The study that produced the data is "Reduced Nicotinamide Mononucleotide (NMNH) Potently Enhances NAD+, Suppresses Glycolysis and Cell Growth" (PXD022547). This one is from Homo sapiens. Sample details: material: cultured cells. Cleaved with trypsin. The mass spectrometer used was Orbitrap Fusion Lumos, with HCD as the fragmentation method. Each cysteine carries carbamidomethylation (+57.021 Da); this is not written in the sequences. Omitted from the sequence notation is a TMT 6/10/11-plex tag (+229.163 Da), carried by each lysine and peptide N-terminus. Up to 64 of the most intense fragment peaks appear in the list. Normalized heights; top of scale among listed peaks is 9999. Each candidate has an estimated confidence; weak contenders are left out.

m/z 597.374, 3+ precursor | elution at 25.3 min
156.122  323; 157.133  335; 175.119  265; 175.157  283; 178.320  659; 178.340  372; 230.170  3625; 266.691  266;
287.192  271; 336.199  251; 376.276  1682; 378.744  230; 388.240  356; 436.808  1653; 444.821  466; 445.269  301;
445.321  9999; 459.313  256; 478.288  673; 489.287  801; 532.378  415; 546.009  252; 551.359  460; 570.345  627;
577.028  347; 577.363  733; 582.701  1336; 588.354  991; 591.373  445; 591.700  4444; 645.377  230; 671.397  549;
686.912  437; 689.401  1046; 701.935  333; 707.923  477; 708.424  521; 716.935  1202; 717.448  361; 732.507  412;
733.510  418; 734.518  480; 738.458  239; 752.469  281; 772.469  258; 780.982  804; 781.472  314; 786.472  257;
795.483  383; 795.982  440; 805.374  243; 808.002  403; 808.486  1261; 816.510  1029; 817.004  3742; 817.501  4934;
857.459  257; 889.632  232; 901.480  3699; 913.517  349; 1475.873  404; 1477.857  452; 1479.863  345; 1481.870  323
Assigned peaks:
mz,ion
376.276,y1 +K
532.378,y2 +R
266.691,y2 2+
889.632,y3 +K
445.321,y3 2+
551.359,y5 2+ +PD
701.935,y8 2+ +TVT
752.469,y9 2+ +T
287.192,b1 +G
388.240,b2 +T
489.287,b3 +T
588.354,b4 +V
689.401,b5 +T
901.480,b7 +PD
707.923,b9 2+ +KR
436.808,y3-NH3 2+
570.345,b4-H2O
671.397,b5-H2O
591.373,prec-H2O 3+
591.700,prec-NH3 3+
230.170,cleaved tag
708.424,b9 2+ 13C
Suggested sequence: GTTVTPDKRK, 99%
PTMs: only the fixed ones
Calculated monoisotopic mass: 1789.1030 Da
Share of listed intensity explained: 55%
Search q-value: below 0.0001
From protein: Proteasomal ubiquitin receptor ADRM1 (ADRM1, Q16186)
Measured neutral mass: 1789.100 Da
Residues whose order the peaks leave open: P6-D7